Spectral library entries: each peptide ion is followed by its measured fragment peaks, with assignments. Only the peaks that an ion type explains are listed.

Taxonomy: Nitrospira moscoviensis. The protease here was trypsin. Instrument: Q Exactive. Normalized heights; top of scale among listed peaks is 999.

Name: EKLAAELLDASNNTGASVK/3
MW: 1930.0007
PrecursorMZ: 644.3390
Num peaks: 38
147.112 280 y1+
216.097 98 GAS internal
240.133 377 b2-H2O+
246.180 120 y2+
256.164 290 LAA internal
258.142 164 b2+
272.124 168 AAE internal
314.170 147 AEL internal
315.165 307 GASV internal
316.123 77 SNN internal
333.211 263 y3+
342.200 105 LLD internal
353.216 180 b3-H2O+
371.228 225 b3+
385.205 203 LAAE internal
404.249 116 y4+
424.255 99 b4-H2O+
461.270 448 y5+
495.288 126 b5-H2O+
513.306 90 b5+
544.310 79 y6-H2O+
562.316 368 y6+
624.333 239 b6-H2O+
642.342 278 b6+
659.335 93 y7-NH3+
676.358 244 y7+
737.417 394 b7-H2O+
755.429 399 b7+
773.376 118 y8-NH3+
790.399 487 y8+
859.423 908 y9-H2O+
877.433 410 y9+
930.459 999 y10-H2O+
948.468 200 y10+
965.530 72 b9-H2O+
983.547 149 b9+
1046.479 180 y11-NH3+
1063.498 424 y11+
Assignment confidence: confident, 99%

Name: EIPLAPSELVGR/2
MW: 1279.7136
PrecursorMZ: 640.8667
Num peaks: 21
102.055 84 a1+
112.087 51 immonium R-NH3
158.093 38 y1-NH3+
175.120 293 y1+
215.140 449 a2+
225.124 38 b2-H2O+
232.140 38 y2+
243.134 89 b2+
282.182 432 PLA internal
322.177 100 b3-H2O+
331.209 34 y3+
379.212 85 y7++
414.729 38 y8++
427.219 41 PSEL internal
444.293 79 y4+
519.800 48 y10++
660.368 104 y6+
757.422 999 y7+
828.458 492 y8+
941.539 146 y9+
1038.597 253 y10+
Assignment confidence: confident, 99%